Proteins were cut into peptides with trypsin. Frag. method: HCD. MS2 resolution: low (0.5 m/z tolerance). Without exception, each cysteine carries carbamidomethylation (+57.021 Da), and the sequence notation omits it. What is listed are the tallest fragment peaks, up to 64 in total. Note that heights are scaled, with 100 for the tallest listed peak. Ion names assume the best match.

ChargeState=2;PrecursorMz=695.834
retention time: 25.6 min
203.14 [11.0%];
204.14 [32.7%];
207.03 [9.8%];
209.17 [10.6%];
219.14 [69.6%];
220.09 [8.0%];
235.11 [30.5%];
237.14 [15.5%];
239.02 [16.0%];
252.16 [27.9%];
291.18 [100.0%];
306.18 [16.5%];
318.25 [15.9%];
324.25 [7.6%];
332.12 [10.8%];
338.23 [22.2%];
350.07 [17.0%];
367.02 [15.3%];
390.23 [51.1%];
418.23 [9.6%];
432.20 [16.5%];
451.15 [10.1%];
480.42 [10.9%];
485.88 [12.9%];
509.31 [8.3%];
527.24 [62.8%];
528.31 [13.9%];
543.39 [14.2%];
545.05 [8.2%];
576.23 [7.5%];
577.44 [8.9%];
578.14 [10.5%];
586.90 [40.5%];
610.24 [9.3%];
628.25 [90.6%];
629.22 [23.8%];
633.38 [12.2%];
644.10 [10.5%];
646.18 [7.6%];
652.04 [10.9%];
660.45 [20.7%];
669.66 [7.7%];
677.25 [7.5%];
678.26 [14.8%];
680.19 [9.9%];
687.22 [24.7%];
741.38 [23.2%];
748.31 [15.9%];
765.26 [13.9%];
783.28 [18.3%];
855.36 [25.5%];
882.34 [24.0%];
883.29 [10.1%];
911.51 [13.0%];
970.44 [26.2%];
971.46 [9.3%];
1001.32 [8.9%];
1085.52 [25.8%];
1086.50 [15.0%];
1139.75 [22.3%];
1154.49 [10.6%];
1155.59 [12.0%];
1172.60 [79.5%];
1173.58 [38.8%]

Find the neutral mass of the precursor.
First m/z − 1.00728, then × 2: 1389.653 Da.

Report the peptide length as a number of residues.
Residue count: 13.

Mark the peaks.
204.14 → y2
291.18 → y3
390.23 → y4
527.24 → y5
628.25 → y6
741.38 → y7
855.36 → y8
970.44 → y9
485.88 → y9++
1085.52 → y10
543.39 → y10++
1172.60 → y11
586.90 → y11++
660.45 → y12++
219.14 → b2
306.18 → b3
1001.32 → b9
509.31 → y5-H2O
528.31 → y5 13C
629.22 → y6 13C
971.46 → y9 13C
1086.50 → y10 13C
1173.58 → y11 13C

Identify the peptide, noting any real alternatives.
{"AFSDDNITHVSGK": "confident, 99%"}

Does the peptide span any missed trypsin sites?
It has none.

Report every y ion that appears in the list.
y2, y3, y4, y5, y6, y7, y8, y9, y10, y11 and y12.

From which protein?
Ribosome-binding ATPase YchF (ychF, P37518), residues 106 to 118.

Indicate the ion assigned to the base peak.
m/z 291.18 is y3: the last 3 residues (SGK), charge 1+.